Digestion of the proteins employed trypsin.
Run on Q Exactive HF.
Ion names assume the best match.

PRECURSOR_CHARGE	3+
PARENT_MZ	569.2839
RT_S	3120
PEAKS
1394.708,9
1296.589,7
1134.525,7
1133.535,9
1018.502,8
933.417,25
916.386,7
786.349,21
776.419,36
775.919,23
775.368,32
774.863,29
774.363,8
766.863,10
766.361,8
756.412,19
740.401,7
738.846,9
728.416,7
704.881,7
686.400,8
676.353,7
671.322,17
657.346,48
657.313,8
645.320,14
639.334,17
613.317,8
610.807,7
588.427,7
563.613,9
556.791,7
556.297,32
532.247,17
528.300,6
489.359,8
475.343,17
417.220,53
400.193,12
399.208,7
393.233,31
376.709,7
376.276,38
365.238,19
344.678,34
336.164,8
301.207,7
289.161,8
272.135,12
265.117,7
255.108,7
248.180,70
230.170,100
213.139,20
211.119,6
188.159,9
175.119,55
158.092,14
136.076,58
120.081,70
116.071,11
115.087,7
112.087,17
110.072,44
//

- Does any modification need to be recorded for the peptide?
  Yes. Modification(s): a TMT 6/10/11-plex tag on the N-terminus.

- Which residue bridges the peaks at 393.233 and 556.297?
  Delta = 163.064; match: tyrosine (Y) (residue mass 163.063).

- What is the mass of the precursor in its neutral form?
  The neutral mass is 1704.830 Da, from (m/z − 1.00728) × 3.

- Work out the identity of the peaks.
    175.12 y1
  289.16 y2
  417.22 y3
  532.25 y4
  344.68 y5++
  657.31 y10++
  393.23 b1
  556.30 b2
  657.35 b3
  756.41 b4
  1018.50 b6
  645.32 b8++
  158.09 y1-NH3
  272.14 y2-NH3
  399.21 y3-H2O
  400.19 y3-NH3
  671.32 y5-NH3
  336.16 y5-NH3++
  786.35 y6-NH3
  933.42 y7-NH3
  1133.54 y9-NH3
  1296.59 y10-NH3
  639.33 b3-H2O
  365.24 a1
  528.30 a2
  728.42 a4
  563.61 parent-NH3+++
  265.12 internal YT
  112.09 R-NH3 immonium
  120.08 F immonium
  136.08 Y immonium
  230.17 tag ion
  1134.53 y9-NH3 M+1

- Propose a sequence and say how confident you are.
  [+229.1629]-YYTVFDRDQNR
Chance of being right: 0.99

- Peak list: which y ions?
  y1, y2, y3, y4, y5 and y10.

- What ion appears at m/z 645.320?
  m/z 645.320 is labelled b8++, which refers to the first 8 residues (YYTVFDRD), charge 2+.

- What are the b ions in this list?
  b1, b2, b3, b4, b6 and b8.

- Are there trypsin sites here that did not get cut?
  1 in total, after R7.